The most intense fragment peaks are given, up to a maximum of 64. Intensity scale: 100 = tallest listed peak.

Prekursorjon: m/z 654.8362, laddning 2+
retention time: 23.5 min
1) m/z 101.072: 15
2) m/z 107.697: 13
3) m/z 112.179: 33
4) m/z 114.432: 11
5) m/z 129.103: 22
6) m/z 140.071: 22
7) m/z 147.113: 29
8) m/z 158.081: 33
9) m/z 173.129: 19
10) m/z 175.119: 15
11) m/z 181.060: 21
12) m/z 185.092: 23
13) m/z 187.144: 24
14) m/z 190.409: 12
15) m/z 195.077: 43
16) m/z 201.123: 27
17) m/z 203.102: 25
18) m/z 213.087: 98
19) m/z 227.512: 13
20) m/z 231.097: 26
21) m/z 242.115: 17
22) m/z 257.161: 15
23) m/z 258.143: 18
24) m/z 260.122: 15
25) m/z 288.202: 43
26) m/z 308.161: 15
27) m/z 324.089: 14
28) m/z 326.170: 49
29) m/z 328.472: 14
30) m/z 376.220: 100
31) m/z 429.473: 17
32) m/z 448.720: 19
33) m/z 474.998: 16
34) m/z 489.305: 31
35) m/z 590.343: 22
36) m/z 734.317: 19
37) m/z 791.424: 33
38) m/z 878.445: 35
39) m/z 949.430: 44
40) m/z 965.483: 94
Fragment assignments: y1+ = 147.113, y3+ = 376.220, y4+ = 489.305, y5+ = 590.343, y7+ = 791.424, y8+ = 878.445, y9+ = 965.483, b2+ = 231.097, y1-H2O+ = 129.103, y2-H2O+ = 257.161, y2-NH3+ = 258.143, b2-H2O+ = 213.087, b3-H2O+ = 326.170, a2+ = 203.102, internal-LS-CO = 173.129, internal-LS = 201.123, imm. Q = 101.072
Best match: ETLSSSNTITQK
P(correct): 0.65
Other possibilities: ETISSSNTITQK (0.30)
Measured neutral mass: 1307.658 Da

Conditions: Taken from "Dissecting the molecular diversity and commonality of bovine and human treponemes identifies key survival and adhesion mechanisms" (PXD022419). Sample details: organism: Treponema pedis; material: cell pellet. The peptides result from digestion with trypsin. Acquired on Q Exactive.